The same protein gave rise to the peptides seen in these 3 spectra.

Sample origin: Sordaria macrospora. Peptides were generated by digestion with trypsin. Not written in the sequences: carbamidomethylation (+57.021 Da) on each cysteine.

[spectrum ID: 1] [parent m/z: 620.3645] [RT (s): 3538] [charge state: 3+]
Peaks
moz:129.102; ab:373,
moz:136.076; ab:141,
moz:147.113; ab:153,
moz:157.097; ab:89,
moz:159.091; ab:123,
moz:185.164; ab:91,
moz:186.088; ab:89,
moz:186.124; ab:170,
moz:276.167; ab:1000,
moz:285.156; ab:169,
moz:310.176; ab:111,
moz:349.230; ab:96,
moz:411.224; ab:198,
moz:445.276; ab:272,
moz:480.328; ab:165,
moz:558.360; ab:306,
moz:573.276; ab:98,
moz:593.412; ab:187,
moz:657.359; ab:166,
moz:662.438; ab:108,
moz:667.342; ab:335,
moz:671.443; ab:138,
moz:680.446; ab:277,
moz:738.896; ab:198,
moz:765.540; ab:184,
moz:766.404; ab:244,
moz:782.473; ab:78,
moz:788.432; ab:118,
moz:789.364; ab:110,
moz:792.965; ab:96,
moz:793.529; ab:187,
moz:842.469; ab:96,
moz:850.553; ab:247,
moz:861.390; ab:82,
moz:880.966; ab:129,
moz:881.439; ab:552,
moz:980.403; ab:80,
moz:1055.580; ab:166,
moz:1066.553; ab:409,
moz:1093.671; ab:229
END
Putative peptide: RIPLLSIGKDVYLDTR (0.99)
Ions assigned: 276.167: y2+, 667.342: y5+, 766.404: y6+, 881.439: y7+, 1066.553: y9+, 480.328: b4+, 593.412: b5+, 680.446: b6+, 793.529: b7+, 850.553: b8+, 1093.671: b10+, 662.438: b6-H2O+, 765.540: a7+, 186.124: int GK, 136.076: immonium Y
Probable co-eluting peptide: VGQVGLNHGDLIFVTYK [z=3] - 147.113: y1+, 157.097: b2+, 285.156: b3+, 310.176: y2+, 411.224: y3+, 657.359: y5+, 1055.580: y9+

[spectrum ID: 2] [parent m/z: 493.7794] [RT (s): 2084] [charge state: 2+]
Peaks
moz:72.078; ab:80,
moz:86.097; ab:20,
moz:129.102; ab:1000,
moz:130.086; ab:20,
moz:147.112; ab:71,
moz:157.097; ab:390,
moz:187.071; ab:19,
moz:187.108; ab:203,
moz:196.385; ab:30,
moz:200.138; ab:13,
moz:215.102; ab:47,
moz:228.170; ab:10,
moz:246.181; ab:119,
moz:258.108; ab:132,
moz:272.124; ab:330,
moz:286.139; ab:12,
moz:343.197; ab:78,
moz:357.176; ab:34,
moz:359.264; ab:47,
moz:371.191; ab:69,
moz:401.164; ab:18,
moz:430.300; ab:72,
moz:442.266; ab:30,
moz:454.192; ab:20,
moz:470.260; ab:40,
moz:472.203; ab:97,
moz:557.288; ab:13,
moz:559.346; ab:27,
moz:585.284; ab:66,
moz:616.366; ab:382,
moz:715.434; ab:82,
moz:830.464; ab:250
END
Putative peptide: GVDVGEAIVK (0.99)
Ions assigned: 147.112: y1+, 246.181: y2+, 359.264: y3+, 430.300: y4+, 559.346: y5+, 616.366: y6+, 715.434: y7+, 830.464: y8+, 157.097: b2+, 272.124: b3+, 371.191: b4+, 130.086: y1-NH3+, 228.170: y2-H2O+, 129.102: a2+, 343.197: a4+, 187.071: int GE, 187.108: int VD-CO, 215.102: int VD, 258.108: int GEA, 286.139: int VGE, 357.176: int VGEA, 401.164: int DVGE, 86.097: immonium L/I

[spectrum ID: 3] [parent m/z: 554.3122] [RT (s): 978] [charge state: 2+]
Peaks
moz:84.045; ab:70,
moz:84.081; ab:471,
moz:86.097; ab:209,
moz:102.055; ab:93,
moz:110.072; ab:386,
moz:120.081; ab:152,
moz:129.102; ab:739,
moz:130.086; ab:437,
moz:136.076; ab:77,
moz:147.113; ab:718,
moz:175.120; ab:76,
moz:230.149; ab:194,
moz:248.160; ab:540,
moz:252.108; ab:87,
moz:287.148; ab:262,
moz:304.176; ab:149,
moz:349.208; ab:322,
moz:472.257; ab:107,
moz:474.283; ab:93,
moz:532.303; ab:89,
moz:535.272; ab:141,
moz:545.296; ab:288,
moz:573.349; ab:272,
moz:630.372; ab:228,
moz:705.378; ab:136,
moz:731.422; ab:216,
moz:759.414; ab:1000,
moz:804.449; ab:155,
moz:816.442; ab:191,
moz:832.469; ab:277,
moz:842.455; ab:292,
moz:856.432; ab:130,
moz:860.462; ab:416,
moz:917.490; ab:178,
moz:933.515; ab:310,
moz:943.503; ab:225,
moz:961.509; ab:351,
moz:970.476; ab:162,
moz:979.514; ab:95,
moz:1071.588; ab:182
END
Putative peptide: FRVAVGETTK (0.99)
Ions assigned: 147.113: y1+, 248.160: y2+, 349.208: y3+, 535.272: y5+, 705.378: y7+, 804.449: y8+, 304.176: b2+, 474.283: b4+, 573.349: b5+, 630.372: b6+, 759.414: b7+, 860.462: b8+, 961.509: b9+, 129.102: y1-H2O+, 130.086: y1-NH3+, 230.149: y2-H2O+, 287.148: b2-NH3+, 842.455: b8-H2O+, 943.503: b9-H2O+, 472.257: b9-H2O++, 731.422: a7+, 832.469: a8+, 933.515: a9+, 84.045: immonium E-H2O, 84.081: immonium K-NH3, 102.055: immonium E, 120.081: immonium F

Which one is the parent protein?
GST N-terminal domain-containing protein (SMACR_04035, A0A8S8ZZK8).

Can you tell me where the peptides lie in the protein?
RIPLLSIGKDVYLDTR (63-78), FRVAVGETTK (242-251), GVDVGEAIVK (288-297).

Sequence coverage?
The covered part amounts to 36 of 364 residues (10%).